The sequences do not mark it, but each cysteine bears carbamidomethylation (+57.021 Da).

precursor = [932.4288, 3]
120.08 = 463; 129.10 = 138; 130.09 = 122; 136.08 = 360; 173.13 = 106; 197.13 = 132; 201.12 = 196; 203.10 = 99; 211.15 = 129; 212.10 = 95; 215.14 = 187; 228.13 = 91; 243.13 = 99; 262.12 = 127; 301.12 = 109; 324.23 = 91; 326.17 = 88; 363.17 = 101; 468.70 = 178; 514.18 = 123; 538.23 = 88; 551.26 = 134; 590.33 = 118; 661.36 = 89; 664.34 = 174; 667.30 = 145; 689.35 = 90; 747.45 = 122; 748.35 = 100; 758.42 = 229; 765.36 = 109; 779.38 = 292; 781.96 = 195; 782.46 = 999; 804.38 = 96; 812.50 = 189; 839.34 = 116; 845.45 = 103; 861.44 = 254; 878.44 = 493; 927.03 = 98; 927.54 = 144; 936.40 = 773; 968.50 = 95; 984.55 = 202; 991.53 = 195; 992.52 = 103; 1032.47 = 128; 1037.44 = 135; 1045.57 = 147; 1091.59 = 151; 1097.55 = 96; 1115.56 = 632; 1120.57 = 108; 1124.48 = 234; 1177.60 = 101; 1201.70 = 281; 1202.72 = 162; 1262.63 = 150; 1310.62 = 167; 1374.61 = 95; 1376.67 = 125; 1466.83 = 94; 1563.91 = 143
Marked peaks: 120.08 [immonium F], 129.10 [y1-H2O], 130.09 [y1-NH3], 136.08 [immonium Y], 203.10 [b2], 301.12 [internal ENG], 324.23 [internal PLI], 326.17 [internal DPL], 468.70 [y8^2], 514.18 [internal PGDED], 667.30 [y5], 748.35 [b7], 839.34 [y7], 861.44 [b8], 936.40 [y8], 1037.44 [y9], 1124.48 [y10]
Proposed sequence: TTYGDPLIYVTENGFSTPGDEDFEK
Est. probability: 90%
Mods: none
Monoisotopic mass: 2794.2498 Da
Mass error: +5.3 ppm
Explained intensity: 30%
Cleavages seen: 8 of 24

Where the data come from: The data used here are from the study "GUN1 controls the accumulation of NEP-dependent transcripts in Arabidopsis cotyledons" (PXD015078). Sampled organism(s): Arabidopsis thaliana. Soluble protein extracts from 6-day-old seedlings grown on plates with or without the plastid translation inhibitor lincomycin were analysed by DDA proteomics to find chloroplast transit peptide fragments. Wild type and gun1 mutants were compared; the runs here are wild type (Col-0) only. Experimental condition: strain: Col-0; genotype: wild type; material: seedlings (cotyledons); treatment: none (no lincomycin); time: 6 days after sowing; extract: soluble protein fraction. The protease here was trypsin. Instrument: Q Exactive.